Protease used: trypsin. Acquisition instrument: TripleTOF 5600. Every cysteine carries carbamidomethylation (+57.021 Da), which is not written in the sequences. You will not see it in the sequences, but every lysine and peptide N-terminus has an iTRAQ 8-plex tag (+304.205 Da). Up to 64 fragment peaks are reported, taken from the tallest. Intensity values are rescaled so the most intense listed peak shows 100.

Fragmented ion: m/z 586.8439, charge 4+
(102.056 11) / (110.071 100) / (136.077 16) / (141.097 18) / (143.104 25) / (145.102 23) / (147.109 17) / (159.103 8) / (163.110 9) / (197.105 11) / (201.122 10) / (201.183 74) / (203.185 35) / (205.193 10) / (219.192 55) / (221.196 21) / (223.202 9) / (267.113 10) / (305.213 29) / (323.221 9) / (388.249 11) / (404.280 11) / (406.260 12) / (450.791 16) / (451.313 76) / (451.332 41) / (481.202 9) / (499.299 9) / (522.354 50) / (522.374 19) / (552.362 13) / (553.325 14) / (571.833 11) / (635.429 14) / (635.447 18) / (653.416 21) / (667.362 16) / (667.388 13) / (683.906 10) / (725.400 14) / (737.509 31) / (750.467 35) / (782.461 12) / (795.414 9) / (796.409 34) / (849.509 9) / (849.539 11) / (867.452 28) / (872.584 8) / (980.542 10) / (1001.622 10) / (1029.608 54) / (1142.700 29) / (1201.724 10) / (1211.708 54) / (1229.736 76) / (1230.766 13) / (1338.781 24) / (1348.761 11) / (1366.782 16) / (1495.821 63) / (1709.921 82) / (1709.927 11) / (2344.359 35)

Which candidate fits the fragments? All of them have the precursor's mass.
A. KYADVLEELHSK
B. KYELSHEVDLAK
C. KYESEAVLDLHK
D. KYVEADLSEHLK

B - KYELSHEVDLAK.

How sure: 99%
Peak labels: 102.056 = immonium E; 110.071 = immonium H; 136.077 = immonium Y; 201.122 = LS internal; 305.213 = tag ion; 450.791 = b_2(2+); 451.313 = y_1; 481.202 = HEVD internal; 522.354 = y_2; 635.447 = y_3; 683.906 = b_6(2+); 737.509 = b_1; 750.467 = y_4; 795.414 = y_11-18(2+); 849.539 = y_5; 872.584 = a_2; 1001.622 = a_3; 1029.608 = b_3; 1142.700 = b_4; 1211.708 = b_5-18; 1229.736 = b_5; 1348.761 = b_6-18; 1366.782 = b_6; 1495.821 = b_7; 1709.927 = b_9; 2344.359 = prec